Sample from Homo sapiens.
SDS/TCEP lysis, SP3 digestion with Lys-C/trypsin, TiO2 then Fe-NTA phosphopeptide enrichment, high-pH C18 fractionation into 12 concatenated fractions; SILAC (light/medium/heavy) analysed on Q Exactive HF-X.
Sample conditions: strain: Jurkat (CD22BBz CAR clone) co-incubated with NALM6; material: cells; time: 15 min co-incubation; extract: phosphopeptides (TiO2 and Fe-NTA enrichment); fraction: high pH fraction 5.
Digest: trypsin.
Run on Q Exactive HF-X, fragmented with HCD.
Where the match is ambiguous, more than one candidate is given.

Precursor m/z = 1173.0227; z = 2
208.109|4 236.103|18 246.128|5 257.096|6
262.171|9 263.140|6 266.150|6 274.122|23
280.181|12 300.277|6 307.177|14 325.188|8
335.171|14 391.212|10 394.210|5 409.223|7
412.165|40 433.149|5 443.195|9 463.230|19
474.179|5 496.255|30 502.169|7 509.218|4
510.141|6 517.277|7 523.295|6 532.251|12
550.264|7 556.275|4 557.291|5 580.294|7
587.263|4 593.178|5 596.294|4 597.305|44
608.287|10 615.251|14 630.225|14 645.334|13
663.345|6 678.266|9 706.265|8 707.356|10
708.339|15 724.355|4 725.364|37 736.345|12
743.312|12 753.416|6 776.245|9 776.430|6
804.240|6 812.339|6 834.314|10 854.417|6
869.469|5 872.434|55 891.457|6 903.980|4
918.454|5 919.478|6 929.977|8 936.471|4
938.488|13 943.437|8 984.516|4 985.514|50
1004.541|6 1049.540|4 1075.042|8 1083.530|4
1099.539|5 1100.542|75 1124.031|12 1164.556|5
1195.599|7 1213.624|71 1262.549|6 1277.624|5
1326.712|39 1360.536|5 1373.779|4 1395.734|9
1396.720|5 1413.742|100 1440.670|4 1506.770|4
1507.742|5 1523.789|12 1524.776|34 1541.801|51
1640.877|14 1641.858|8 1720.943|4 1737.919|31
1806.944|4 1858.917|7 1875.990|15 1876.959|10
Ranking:
1. IC(cam)S(ph)S(ph)PVQSLLDLFQTSEEK(+4), 99%
Chemical formula: C94H151[2H]4N23O40P2S; Monoisotopic mass: 2344.0249 Da; Backbone bonds with an ion: 15 of 18; Protein match: Protein DBF4 homolog A (DBF4, Q9UBU7); Organism: Homo sapiens; Precursor neutral mass: 2344.031 Da
Fragment assignments: 246.128 -> a2 | 262.171 -> y2-18 | 274.122 -> b2 | 280.181 -> y2 | 325.188 -> internal PVQ | 391.212 -> y3-18 | 409.223 -> y3 | 496.255 -> y4 | 510.141 -> b4-98 | 597.305 -> y5 | 706.265 -> b6-98 | 707.356 -> y6-18 | 708.339 -> y6-17 | 725.364 -> y6 | 776.245 -> a6 | 804.240 -> b6 | 834.314 -> b7-98 | 854.417 -> y7-18 | 869.469 -> y15^2 | 872.434 -> y7 | 903.980 -> y16-98^2 | 985.514 -> y8 | 1100.542 -> y9 | 1124.031 -> p-98^2 | 1213.624 -> y10 | 1262.549 -> b11-98 | 1326.712 -> y11 | 1360.536 -> b11 | 1395.734 -> y12-18 | 1396.720 -> y12-17 | 1413.742 -> y12 | 1523.789 -> y13-18 | 1524.776 -> y13-17 | 1541.801 -> y13 | 1640.877 -> y14 | 1737.919 -> y15 | 1806.944 -> y16-98